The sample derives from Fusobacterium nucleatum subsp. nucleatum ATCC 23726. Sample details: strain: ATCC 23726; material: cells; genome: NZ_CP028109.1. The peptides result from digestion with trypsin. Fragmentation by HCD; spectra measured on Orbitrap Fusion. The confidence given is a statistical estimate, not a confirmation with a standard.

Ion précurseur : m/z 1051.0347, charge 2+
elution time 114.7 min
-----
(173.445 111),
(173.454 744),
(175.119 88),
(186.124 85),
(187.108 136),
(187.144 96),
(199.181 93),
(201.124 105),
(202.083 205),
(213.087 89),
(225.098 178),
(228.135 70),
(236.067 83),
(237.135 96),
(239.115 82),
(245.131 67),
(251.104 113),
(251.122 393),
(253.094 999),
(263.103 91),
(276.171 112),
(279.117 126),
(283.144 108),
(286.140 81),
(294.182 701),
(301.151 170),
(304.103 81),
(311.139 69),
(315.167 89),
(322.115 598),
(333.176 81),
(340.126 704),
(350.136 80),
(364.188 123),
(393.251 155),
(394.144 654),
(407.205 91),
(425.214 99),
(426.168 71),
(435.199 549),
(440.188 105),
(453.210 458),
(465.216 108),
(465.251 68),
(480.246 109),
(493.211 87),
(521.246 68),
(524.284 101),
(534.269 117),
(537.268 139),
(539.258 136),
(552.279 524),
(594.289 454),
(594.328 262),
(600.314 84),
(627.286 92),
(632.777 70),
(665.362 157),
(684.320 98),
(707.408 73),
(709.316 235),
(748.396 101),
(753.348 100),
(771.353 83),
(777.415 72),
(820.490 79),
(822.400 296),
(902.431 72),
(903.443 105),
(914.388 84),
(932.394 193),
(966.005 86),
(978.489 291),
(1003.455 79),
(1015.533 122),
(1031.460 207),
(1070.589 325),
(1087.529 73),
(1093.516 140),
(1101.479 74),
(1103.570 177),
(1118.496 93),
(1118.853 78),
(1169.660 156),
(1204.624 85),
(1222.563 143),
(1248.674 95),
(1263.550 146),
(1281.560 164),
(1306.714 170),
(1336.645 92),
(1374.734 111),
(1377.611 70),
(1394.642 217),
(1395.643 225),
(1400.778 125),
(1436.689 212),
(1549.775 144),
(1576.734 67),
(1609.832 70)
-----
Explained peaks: 225.098 is a2, 253.094 is b2, 286.140 is int. LDG, 315.167 is y3-H2O, 322.115 is b3-H2O, 333.176 is y3, 340.126 is b3, 425.214 is a4, 435.199 is b4-H2O, 453.210 is b4, 480.246 is y4, 524.284 is a5, 534.269 is b5-H2O, 537.268 is y5, 552.279 is b5, 594.289 is y6, 665.362 is b6, 709.316 is y7, 748.396 is b7-H2O, 822.400 is y8, 978.489 is y10, 1093.516 is y11, 1222.563 is y12, 1374.734 is b13-H2O, 1436.689 is y14, 1549.775 is y15
Proposed peptides: {"DHSLVITLEDGVLDGGFGEK": "weak", "DHSIVITLEDGVLDGGFGEK": "weak"}
Leucine and isoleucine cannot be told apart here.
Another precursor seems to contribute: MFDVSNTHVSYLISNVFK [z=2] - 279.117 is b2, 294.182 is y2, 393.251 is y3, 394.144 is b3, 493.211 is b4, 594.328 is y5, 707.408 is y6, 820.490 is y7, 932.394 is b8, 1031.460 is b9, 1070.589 is y9, 1118.496 is b10, 1169.660 is y10, 1281.560 is b11, 1306.714 is y11, 1394.642 is b12